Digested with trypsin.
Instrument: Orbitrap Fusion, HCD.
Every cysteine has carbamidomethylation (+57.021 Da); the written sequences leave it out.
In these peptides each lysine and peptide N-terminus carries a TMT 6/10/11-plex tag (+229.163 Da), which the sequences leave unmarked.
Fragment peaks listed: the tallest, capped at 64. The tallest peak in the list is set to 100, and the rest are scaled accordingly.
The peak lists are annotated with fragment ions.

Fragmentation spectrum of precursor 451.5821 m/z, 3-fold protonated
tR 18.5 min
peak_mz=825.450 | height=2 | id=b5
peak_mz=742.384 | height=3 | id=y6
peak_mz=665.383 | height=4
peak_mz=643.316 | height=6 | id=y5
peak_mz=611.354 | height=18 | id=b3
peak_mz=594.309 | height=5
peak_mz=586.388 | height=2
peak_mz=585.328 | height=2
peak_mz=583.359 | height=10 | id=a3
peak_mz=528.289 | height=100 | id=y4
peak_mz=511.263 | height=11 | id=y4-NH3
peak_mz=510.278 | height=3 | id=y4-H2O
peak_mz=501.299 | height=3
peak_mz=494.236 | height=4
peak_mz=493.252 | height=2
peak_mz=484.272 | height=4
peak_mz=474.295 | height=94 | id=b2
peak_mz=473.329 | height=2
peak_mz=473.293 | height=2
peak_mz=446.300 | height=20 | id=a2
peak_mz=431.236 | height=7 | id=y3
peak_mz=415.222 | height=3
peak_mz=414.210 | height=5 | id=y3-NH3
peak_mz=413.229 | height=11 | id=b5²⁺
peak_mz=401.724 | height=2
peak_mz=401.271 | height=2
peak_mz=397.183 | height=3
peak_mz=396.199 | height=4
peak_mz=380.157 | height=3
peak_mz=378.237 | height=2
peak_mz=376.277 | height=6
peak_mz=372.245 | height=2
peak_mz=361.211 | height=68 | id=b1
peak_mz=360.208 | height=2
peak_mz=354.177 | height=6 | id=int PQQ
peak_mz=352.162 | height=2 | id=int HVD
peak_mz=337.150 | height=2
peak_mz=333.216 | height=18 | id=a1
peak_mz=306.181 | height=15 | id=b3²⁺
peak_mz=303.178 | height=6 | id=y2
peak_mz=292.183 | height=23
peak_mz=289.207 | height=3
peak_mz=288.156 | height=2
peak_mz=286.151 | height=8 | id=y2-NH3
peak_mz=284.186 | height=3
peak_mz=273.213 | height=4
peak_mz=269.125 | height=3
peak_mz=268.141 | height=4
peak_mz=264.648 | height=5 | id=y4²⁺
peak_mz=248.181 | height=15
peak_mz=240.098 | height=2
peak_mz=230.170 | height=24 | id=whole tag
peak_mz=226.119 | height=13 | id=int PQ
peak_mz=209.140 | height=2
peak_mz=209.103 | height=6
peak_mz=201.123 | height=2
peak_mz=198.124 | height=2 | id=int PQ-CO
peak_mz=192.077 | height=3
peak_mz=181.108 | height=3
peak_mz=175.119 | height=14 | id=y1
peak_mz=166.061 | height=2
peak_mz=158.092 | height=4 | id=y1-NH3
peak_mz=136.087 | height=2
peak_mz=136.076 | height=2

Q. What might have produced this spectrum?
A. MLHVDPQQR 0.99

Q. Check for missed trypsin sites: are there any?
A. Zero missed sites.

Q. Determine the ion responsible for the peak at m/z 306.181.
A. m/z 306.181 is labelled b3²⁺, which refers to the first 3 residues (MLH), charge 2+.

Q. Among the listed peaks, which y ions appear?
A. y1, y2, y3, y4, y5 and y6.